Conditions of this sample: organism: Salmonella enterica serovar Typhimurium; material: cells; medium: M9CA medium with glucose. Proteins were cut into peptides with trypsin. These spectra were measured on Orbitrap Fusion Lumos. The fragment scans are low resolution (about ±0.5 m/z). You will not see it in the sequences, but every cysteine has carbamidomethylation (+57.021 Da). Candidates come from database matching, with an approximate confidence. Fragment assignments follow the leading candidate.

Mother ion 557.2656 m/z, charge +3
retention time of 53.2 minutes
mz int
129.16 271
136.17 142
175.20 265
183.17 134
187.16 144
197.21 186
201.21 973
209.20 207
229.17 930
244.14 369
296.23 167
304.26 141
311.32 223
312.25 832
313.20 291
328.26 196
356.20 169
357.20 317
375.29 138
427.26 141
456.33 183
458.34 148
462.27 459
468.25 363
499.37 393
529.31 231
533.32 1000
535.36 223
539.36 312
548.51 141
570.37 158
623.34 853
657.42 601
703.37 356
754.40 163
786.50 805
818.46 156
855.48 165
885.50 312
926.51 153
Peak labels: y1 = 175.20, y2 = 312.25, y3 = 427.26, y5 = 623.34, y6 = 754.40, y7 = 855.48, y8 = 926.51, y12+++ = 462.27
Potential peptides:
* IGDDTLEATMPVDHR (0.90)
PTMs: none
Theoretical neutral mass: 1668.7777 Da
Backbone bonds with an ion: 8 of 14
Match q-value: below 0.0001